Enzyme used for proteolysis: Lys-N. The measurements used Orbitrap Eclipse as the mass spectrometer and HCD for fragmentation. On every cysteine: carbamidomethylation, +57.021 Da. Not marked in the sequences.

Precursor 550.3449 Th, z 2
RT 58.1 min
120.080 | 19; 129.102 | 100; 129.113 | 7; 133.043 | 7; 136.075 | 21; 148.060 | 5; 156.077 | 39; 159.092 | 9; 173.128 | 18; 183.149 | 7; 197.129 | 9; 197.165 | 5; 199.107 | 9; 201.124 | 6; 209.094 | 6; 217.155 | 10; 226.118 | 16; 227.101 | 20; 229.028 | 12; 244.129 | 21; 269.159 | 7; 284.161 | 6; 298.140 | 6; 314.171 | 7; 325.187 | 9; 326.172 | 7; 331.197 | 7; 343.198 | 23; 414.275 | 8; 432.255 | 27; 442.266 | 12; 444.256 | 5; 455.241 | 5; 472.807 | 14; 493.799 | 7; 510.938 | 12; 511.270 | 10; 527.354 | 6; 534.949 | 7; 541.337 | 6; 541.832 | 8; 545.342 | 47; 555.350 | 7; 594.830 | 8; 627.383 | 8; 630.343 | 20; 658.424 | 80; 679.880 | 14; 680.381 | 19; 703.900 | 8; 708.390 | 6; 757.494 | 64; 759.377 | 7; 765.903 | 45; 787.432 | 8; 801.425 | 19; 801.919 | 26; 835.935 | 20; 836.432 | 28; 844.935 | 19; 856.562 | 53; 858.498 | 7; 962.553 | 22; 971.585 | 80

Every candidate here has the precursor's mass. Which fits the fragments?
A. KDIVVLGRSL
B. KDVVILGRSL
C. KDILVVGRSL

Final answer: B, KDVVILGRSL. Tally of matched b and y ions: 6 for A, 10 for B and 4 for C.

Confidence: 99%
Annotated peaks: 971.585 -> y9+; 658.424 -> y6+; 757.494 -> y7+; 856.562 -> y8+; 545.342 -> y5+; 432.255 -> y4+; 343.198 -> b3+; 244.129 -> b2+; 227.101 -> b2-NH3+; 226.118 -> b2-H2O+; 442.266 -> b4+; 325.187 -> b3-H2O+; 541.832 -> precursor-NH3++; 129.113 -> immonium R; 326.172 -> b3-NH3+; 314.171 -> int. DVV; 555.350 -> b5+; 541.337 -> precursor-H2O++; 201.124 -> y2-H2O+; 527.354 -> a5+